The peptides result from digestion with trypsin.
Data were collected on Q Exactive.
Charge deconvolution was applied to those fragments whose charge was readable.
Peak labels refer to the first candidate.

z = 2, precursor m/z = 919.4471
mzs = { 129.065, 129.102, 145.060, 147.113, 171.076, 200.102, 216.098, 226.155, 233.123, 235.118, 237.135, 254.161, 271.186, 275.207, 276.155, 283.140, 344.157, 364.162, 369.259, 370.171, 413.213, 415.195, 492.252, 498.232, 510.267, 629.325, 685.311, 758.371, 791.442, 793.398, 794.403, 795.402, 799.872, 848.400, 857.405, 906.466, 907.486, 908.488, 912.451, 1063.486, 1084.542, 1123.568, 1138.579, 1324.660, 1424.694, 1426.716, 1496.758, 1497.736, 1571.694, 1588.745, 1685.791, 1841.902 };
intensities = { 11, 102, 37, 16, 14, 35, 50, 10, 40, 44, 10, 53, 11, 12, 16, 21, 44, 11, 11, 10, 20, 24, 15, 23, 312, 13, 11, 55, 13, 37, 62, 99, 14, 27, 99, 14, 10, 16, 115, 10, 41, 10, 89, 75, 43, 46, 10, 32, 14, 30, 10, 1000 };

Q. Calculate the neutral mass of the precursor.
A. By the relation M = (m/z − 1.00728) × 2, M is 1836.880 Da.

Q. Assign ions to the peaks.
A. 510.267 y(4), 129.102 y(1)-H2O, 216.098 b(3), 344.157 b(4), 793.398 y(6), 145.060 b(2), 415.195 b(5), 498.232 b(6)-H2O, 413.213 y(3), 147.113 y(1), 276.155 y(2), 492.252 y(4)-H2O, 364.162 internal-PHE

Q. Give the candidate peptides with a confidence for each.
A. {"SGAQATWTELPWPHEK": "99%"}

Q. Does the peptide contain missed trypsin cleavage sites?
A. Missed sites: 0.

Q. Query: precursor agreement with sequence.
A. The error is +0.1 ppm relative to the theoretical m/z of 919.4470.

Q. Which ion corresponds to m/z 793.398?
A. m/z 793.398 is due to y(6), that is, the last 6 residues (PWPHEK), charge 1+.